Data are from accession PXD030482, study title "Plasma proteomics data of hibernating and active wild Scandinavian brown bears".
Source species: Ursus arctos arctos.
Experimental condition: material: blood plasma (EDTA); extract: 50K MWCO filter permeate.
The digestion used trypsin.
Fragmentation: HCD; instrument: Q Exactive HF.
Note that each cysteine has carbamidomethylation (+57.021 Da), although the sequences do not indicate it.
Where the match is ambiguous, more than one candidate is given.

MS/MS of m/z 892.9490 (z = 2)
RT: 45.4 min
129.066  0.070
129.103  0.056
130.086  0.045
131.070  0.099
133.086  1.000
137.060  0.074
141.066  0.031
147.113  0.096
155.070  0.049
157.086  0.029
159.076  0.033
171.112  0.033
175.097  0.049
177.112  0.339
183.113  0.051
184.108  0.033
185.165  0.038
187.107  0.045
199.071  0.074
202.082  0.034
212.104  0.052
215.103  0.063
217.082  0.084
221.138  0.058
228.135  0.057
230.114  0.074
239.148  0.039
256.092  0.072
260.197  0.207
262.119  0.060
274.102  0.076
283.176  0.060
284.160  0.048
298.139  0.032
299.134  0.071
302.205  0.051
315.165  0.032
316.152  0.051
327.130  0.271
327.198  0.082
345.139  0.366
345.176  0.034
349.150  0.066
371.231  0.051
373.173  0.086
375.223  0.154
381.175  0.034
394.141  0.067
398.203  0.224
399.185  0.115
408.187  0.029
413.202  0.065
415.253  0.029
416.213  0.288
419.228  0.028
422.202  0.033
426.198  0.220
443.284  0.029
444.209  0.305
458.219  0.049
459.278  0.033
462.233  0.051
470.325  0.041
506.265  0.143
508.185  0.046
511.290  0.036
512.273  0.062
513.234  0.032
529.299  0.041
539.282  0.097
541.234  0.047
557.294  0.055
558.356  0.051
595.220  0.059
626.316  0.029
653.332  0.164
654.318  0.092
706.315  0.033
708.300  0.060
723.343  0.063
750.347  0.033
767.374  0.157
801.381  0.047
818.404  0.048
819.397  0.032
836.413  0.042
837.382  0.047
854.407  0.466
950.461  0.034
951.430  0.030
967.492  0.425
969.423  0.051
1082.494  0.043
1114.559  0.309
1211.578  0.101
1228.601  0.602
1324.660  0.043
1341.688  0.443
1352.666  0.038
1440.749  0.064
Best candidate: AGTDVINFLSNFMDLK 0.99
Formula: C80H125N19O25S
Monoisotopic mass: 1783.8815 Da
Error: +1.1 ppm
Share of listed intensity explained: 63%
Bond coverage: 14 of 15
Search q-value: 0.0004
Precursor neutral mass: 1783.883 Da
Peak identities: 147.113 is y1, 260.197 is y2, 375.223 is y3, 506.265 is y4, 653.332 is y5, 767.374 is y6, 854.407 is y7, 967.492 is y8, 1114.559 is y9, 1228.601 is y10, 1341.688 is y11, 1440.749 is y12, 129.066 is b2, 230.114 is b3, 345.139 is b4, 444.209 is b5, 557.294 is b6, 818.404 is b8, 129.103 is y1-H2O, 130.086 is y1-NH3, 750.347 is y6-NH3, 837.382 is y7-NH3, 950.461 is y8-NH3, 1211.578 is y10-NH3, 1324.660 is y11-NH3, 212.104 is b3-H2O, 327.130 is b4-H2O, 426.198 is b5-H2O, 539.282 is b6-H2O, 801.381 is b8-NH3, 416.213 is a5, 529.299 is a6, 141.066 is internal GT-H2O, 159.076 is internal GT, 187.107 is internal DV-CO, 199.071 is internal TD-H2O, 202.082 is internal SN, 215.103 is internal DV, 217.082 is internal TD, 228.135 is internal IN, 256.092 is internal GTD-H2O, 262.119 is internal NF, 274.102 is internal GTD, 298.139 is internal TDV-H2O, 315.165 is internal LSN, 316.152 is internal TDV, 349.150 is internal SNF, 373.173 is internal GTDV, 394.141 is internal FMD, 462.233 is internal NFLS, 508.185 is internal NFMD